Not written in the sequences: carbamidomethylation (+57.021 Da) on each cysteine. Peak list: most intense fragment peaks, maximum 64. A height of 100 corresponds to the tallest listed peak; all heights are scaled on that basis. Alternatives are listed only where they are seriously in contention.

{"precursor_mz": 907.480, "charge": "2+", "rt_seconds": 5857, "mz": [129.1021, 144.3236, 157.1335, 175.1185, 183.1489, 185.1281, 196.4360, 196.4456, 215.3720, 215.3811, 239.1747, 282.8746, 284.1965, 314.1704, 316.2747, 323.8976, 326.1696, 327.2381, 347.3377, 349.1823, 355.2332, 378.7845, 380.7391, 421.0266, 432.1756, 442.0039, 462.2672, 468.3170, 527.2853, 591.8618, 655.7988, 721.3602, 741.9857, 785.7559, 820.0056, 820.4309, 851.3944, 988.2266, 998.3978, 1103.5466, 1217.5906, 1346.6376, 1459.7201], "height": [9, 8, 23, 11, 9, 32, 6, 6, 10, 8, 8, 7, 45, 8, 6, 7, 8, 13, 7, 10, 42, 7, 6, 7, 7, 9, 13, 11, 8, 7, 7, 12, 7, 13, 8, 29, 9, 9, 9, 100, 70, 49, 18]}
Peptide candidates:
  AIVAIENPADVCVISSR: 0.99
Modifications: only the fixed ones; Formula: C77H132N22O26S; Monoisotopic mass: 1812.9404 Da; Matched intensity: 69%; Bond coverage: 11 of 16; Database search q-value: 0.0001; Protein: Small ribosomal subunit protein uS2 (rpsa, Q4QY71); Measured neutral mass: 1812.945 Da; Residues whose order the peaks leave open: A1-I2, P8-D10, C12-V13
Peak labels: 157.1335 = a2, 175.1185 = y1, 185.1281 = b2, 284.1965 = b3, 314.1704 = internal-AIE, 327.2381 = a4, 349.1823 = y3, 355.2332 = b4, 462.2672 = y4, 468.3170 = b5, 721.3602 = y6, 820.4309 = y7, 1103.5466 = y10, 1217.5906 = y11, 1346.6376 = y12, 1459.7201 = y13

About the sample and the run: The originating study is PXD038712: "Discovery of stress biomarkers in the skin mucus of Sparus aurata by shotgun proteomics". Sample organism: Sparus aurata. Recorded for this sample: material: skin mucus; treatment: hypoxia. Protein digestion was performed with trypsin. Run on Q Exactive.